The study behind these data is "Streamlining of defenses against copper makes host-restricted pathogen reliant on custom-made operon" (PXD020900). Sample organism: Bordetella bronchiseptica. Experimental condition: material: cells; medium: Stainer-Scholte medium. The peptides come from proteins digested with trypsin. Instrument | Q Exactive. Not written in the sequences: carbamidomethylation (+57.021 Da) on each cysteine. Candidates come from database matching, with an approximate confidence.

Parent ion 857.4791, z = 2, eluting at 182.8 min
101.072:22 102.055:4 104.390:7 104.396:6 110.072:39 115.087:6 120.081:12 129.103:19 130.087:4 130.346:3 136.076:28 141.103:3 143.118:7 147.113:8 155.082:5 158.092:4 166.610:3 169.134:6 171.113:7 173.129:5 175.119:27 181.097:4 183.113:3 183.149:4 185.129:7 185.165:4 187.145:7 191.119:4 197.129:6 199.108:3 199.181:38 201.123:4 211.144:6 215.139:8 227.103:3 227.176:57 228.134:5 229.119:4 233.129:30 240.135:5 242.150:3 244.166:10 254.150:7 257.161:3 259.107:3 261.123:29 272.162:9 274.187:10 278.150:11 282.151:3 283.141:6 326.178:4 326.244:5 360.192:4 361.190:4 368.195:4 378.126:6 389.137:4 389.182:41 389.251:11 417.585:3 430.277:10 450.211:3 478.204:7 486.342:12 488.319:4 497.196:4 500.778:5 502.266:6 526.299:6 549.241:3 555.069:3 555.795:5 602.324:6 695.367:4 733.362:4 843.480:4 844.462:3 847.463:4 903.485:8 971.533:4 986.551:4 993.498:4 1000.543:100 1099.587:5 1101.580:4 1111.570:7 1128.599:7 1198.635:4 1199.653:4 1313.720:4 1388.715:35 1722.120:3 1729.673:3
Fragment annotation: 1000.54 -> y10, 227.18 -> b2, 389.18 -> int. PYQ, 199.18 -> a2, 1388.72 -> y13, 136.08 -> imm(Y), 175.12 -> y1, 101.07 -> imm(Q), 486.34 -> y4, 274.19 -> y2, 903.49 -> y9, 1128.60 -> y11, 1111.57 -> y11-NH3, 283.14 -> int. QPG, 500.78 -> y10++, 326.24 -> b3, 555.80 -> y11-H2O++, 360.19 -> int. VPY, 158.09 -> y1-NH3, 257.16 -> y2-NH3
Sequence: IIVPYQPGGSTDIVVR, probability 99%
Elemental formula: C78H128N20O23 | Calculated monoisotopic mass: 1712.9461 Da | Matched intensity: 47% | Bonds covered: 8 of 15 | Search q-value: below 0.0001 | Taxon: Bordetella bronchiseptica | Stretches of unproven order: P4-Y5, G8-D12, I13-V14